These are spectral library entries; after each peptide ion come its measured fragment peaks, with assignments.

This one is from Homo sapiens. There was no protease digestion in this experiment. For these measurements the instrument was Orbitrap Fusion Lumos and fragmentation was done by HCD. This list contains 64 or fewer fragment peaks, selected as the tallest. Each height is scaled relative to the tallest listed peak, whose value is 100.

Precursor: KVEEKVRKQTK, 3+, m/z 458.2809
110.071 / 2
129.097 / 3
129.102 / 56 "y1-H2O"
130.086 / 4 "y1-NH3"
147.113 / 7 "y1"
167.055 / 2
178.219 / 2
183.149 / 11
210.159 / 2 "b2-H2O"
211.144 / 4 "b2-NH3"
229.118 / 4 "VE internal"
239.095 / 3
248.160 / 6 "y2"
295.102 / 2
299.061 / 4
331.965 / 2
336.257 / 3
343.172 / 3
376.219 / 3 "y3"
409.680 / 2
412.814 / 2
437.934 / 4
439.780 / 4
439.844 / 9
440.597 / 3
440.799 / 3
440.930 / 3
441.265 / 3
444.294 / 8 "y7 2+"
446.601 / 25
452.276 / 17 "precursor-H2O 3+"
452.605 / 100 "precursor-NH3 3+"
454.258 / 3
476.794 / 3
490.289 / 3
493.839 / 4
499.808 / 3 "y8-H2O 2+"
508.814 / 13 "y8 2+"
540.812 / 2
554.828 / 4 "b9-NH3 2+"
555.322 / 5
555.823 / 6
558.823 / 7
564.330 / 27 "y9-H2O 2+"
573.335 / 57 "y9 2+"
592.351 / 4
596.846 / 2
604.861 / 4 "b10-H2O 2+"
605.355 / 7 "b10-NH3 2+"
613.864 / 22 "b10 2+"
614.362 / 26 "b10 2+ M+1"
619.351 / 3
622.869 / 98 "y10 2+"
627.862 / 6
660.416 / 3 "y5"
747.289 / 2
759.479 / 3 "y6"
823.751 / 2
869.518 / 3 "b7"
887.574 / 3 "y7"
997.583 / 2
1005.857 / 2
1016.619 / 4 "y8"
1041.554 / 2
Confidence: 99%

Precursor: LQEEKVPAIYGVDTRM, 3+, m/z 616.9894
110.071 / 10
120.081 / 39
129.102 / 50
132.102 / 8
136.076 / 66 "Imm-Y"
143.118 / 13
147.113 / 13
159.092 / 8
166.086 / 10
169.097 / 9 "PA internal"
169.134 / 8 "VP-CO internal"
173.128 / 10
178.213 / 16
182.081 / 14
185.092 / 8
187.108 / 22
188.070 / 9
197.128 / 9 "VP internal"
199.180 / 23
205.097 / 9
213.087 / 9
216.123 / 65
225.123 / 8 "b2-NH3"
242.150 / 26 "b2"
282.181 / 9 "PAI internal"
298.200 / 13
403.207 / 25
407.207 / 51 "y3"
486.258 / 10 "EEKV internal"
492.272 / 8
522.233 / 30 "y4"
574.372 / 11
585.364 / 21
589.312 / 10
598.879 / 12
599.307 / 14
599.356 / 16
599.873 / 10
608.320 / 11
621.303 / 20 "y5"
678.324 / 100 "y6"
710.355 / 8
719.349 / 9
727.398 / 21 "b6"
737.397 / 9
737.730 / 21
769.933 / 10
770.093 / 17
804.397 / 10
812.896 / 8
826.471 / 13
833.969 / 8
841.387 / 80 "y7"
861.995 / 9
862.497 / 12
877.480 / 13 "b8-H2O"
895.488 / 40 "b8"
905.439 / 18
927.509 / 20
954.471 / 14 "y8"
980.457 / 8
1008.572 / 26 "b9"
1028.560 / 23
1122.560 / 49 "y10"
Confidence: 99%

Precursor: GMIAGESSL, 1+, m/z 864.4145
120.081 / 15
127.087 / 13
129.066 / 14
129.102 / 23
136.076 / 10
155.082 / 18
161.074 / 16 "a2"
169.097 / 8
171.077 / 26
175.071 / 18
185.128 / 18
187.071 / 31
189.069 / 41 "b2"
201.123 / 9 "y2-H2O"
219.134 / 22 "y2"
226.119 / 13
241.129 / 12
242.113 / 8
242.150 / 11 "IAG internal"
244.092 / 9
256.093 / 8 "GES-H2O internal"
257.132 / 20
258.108 / 33 "AGE internal"
270.145 / 17
273.090 / 9
274.103 / 16 "GES internal"
288.155 / 12 "y3-H2O"
302.153 / 78 "b3"
306.166 / 19 "y3"
315.131 / 12
317.127 / 16
327.130 / 10
343.124 / 15
343.198 / 18
345.141 / 21 "AGES internal"
354.213 / 12
370.172 / 26
371.194 / 11 "IAGE internal"
373.191 / 17 "b4"
383.193 / 11
386.172 / 9
396.151 / 8
402.217 / 11 "a5"
409.206 / 12
414.161 / 14
428.159 / 15
430.212 / 10 "b5"
432.172 / 9
440.250 / 100
446.170 / 27
456.207 / 9
457.208 / 11
474.219 / 13 "y5-H2O"
483.256 / 19
514.232 / 9
515.191 / 10
531.258 / 18 "a6"
533.203 / 12
545.258 / 14 "y6-H2O"
559.254 / 10 "b6"
563.267 / 12 "y6"
565.264 / 11
609.342 / 9
627.336 / 10
Confidence: 99%

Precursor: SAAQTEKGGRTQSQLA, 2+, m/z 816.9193
127.086 / 31
129.102 / 24
131.081 / 15 "a2"
132.065 / 46
143.081 / 15
155.081 / 21
159.076 / 34 "b2"
171.076 / 45
178.211 / 24
178.221 / 36
200.103 / 22
203.103 / 24
214.117 / 16
230.114 / 25 "b3"
242.113 / 70
247.140 / 16
358.171 / 28 "b4"
373.172 / 32
459.219 / 16 "b5"
525.231 / 17
540.291 / 22
570.261 / 35 "b6-H2O"
588.271 / 42 "b6"
693.858 / 28 "y13-NH3 2+"
707.337 / 17 "b14-NH3 2+"
715.854 / 48 "b14 2+"
737.885 / 31 "y14 2+"
758.396 / 17
758.901 / 27
772.394 / 43 "b15 2+"
784.391 / 27
793.375 / 17
795.076 / 19
795.401 / 34
798.008 / 15
807.914 / 22 "precursor-H2O 2+"
808.414 / 64 "precursor-NH3 2+"
808.903 / 18
811.390 / 29
811.728 / 23
812.054 / 17
860.461 / 19 "y8"
862.870 / 25
863.629 / 19
867.888 / 36
895.641 / 20
895.895 / 27
917.480 / 81 "y9"
919.885 / 23
922.916 / 21
984.423 / 23
1027.435 / 32
1045.569 / 69 "y10"
1082.948 / 21
1090.974 / 18
1091.462 / 27
1122.493 / 21
1147.984 / 100
1174.622 / 30 "y11"
1175.623 / 38 "y11 M+1"
1187.623 / 17
1194.191 / 17
1269.506 / 18
1275.667 / 74 "y12"
Confidence: 99%

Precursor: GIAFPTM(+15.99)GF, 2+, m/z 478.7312
120.081 / 77 "Imm-F"
123.117 / 7
129.102 / 7
132.102 / 18
133.065 / 6
136.076 / 23
142.123 / 5
143.118 / 100 "a2"
157.133 / 6 "IA-CO internal"
159.113 / 23
165.055 / 9
166.086 / 42 "y1"
171.113 / 72 "b2"
173.128 / 7
177.103 / 9
182.081 / 20
185.129 / 6 "IA internal"
185.165 / 10
187.108 / 6
191.118 / 17 "AF-CO internal"
197.129 / 9
199.108 / 8 "PT internal"
201.123 / 8
203.139 / 6
205.064 / 10 "M(+15.99)G internal"
213.160 / 8
214.053 / 5
219.113 / 5 "AF internal"
219.134 / 9
223.108 / 18 "y2"
228.134 / 5
233.165 / 6
242.150 / 83 "b3"
245.165 / 5
249.090 / 10 "TM(+15.99) internal"
249.160 / 6
273.159 / 6
279.097 / 5
291.193 / 5
294.181 / 17
306.145 / 7 "y3-CH4SO"
328.133 / 21 "PTM(+15.99)-H2O internal"
344.196 / 5
346.143 / 20 "PTM(+15.99) internal"
347.208 / 8
357.177 / 5
361.223 / 11
370.143 / 35 "y3"
375.203 / 6
403.164 / 10 "PTM(+15.99)G internal"
430.209 / 9
471.191 / 15 "y4"
481.177 / 6
486.235 / 5
496.833 / 7
504.245 / 35 "y5-CH4SO"
522.237 / 6
543.292 / 6
550.232 / 11 "y5-H2O"
568.244 / 96 "y5"
569.328 / 6
651.314 / 9 "y6-CH4SO"
668.395 / 5
715.311 / 12 "y6"
Confidence: 99%

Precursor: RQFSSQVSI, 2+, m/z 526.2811
120.081 / 5 "Imm-F"
129.102 / 10
132.102 / 18 "y1"
136.076 / 14
173.128 / 18
182.081 / 4
184.170 / 11
187.108 / 7 "VS internal"
187.144 / 3
198.087 / 3 "SQ-H2O internal"
201.123 / 6 "y2-H2O"
215.139 / 3
216.098 / 3 "SQ internal"
219.134 / 60 "y2"
249.159 / 5
260.137 / 3 "b4 2+"
284.186 / 3
285.643 / 4
303.161 / 2
334.728 / 7
349.672 / 3
358.677 / 9 "b6-H2O 2+"
367.683 / 3 "b6 2+"
375.766 / 63
376.696 / 3
385.269 / 4
417.217 / 3 "b7 2+"
432.235 / 5 "b3"
451.729 / 3 "b8-H2O 2+"
452.221 / 5 "b8-NH3 2+"
456.301 / 4
460.732 / 7 "b8 2+"
476.317 / 33
519.267 / 11 "b4"
567.365 / 2
585.375 / 7
588.289 / 7 "b5-H2O"
598.347 / 2
605.319 / 4
606.299 / 10 "b5"
619.321 / 3
623.327 / 5
668.384 / 6
669.387 / 10
706.363 / 9 "a6"
734.358 / 100 "b6"
777.410 / 13
800.465 / 3
804.462 / 5
805.432 / 48 "a7"
816.400 / 3 "b7-NH3"
817.384 / 9
832.450 / 12
833.426 / 63 "b7"
835.393 / 12
836.488 / 7
868.553 / 35
892.464 / 5 "a8"
902.447 / 10 "b8-H2O"
919.479 / 4
920.457 / 18 "b8"
934.463 / 5
937.537 / 3
940.468 / 4
Confidence: 99%